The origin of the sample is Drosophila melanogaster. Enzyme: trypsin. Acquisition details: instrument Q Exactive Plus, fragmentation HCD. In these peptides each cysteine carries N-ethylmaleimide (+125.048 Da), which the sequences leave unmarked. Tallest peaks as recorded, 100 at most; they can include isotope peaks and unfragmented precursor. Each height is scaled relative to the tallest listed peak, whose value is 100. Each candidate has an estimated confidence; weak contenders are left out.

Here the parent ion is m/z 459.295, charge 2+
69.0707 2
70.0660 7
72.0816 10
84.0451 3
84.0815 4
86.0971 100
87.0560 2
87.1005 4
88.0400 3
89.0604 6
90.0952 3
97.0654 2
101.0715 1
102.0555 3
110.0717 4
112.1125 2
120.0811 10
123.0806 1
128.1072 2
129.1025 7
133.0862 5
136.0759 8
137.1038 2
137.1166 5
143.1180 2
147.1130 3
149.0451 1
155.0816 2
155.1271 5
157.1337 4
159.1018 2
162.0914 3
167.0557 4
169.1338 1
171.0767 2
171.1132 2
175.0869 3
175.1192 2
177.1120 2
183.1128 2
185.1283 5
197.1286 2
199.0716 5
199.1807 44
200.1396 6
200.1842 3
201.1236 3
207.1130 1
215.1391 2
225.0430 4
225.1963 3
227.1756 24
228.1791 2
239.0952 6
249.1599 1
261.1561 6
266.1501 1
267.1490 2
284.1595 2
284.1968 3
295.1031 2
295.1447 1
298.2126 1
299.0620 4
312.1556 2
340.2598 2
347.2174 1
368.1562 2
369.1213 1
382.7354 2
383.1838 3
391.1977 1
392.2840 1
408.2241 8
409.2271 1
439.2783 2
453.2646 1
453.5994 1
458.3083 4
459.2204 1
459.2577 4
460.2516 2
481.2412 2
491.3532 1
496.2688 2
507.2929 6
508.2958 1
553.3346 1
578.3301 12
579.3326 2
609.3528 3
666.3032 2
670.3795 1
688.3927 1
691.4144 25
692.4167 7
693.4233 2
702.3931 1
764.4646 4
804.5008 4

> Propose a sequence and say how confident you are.
#1 LLLAVFNK 99%

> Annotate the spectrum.
imm V (72.0816) | imm K-NH3 (84.0815) | imm L/I (86.0971) | imm N (87.0560) | imm L/I iso1 (87.1005) | imm F (120.0811) | y1-H2O+ (129.1025) | internal AV-CO (143.1180) | y1+ (147.1130) | internal LA-CO (157.1337) | internal AV (171.1132) | internal LA (185.1283) | a2+ (199.1807) | a2+ iso1 (200.1842) | b2+ (227.1756) | b2+ iso1 (228.1791) | y2+ (261.1561) | internal LAV (284.1968) | internal LLA (298.2126) | b3+ (340.2598) | y3-NH3+ (391.1977) | y3+ (408.2241) | y3+ iso1 (409.2271) | y4+ (507.2929) | y4+ iso1 (508.2958) | y5+ (578.3301) | y5+ iso1 (579.3326) | y6+ (691.4144) | y6+ iso1 (692.4167) | y6+ iso2 (693.4233) | y7+ (804.5008)

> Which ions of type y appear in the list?
y1, y2, y3, y4, y5, y6 and y7.

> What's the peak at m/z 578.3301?
m/z 578.3301 corresponds to y5+, i.e. the last 5 residues (AVFNK), charge 1+.

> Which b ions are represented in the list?
b2 and b3.

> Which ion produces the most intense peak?
m/z 86.0971 = imm L/I; the immonium ion of leucine or isoleucine.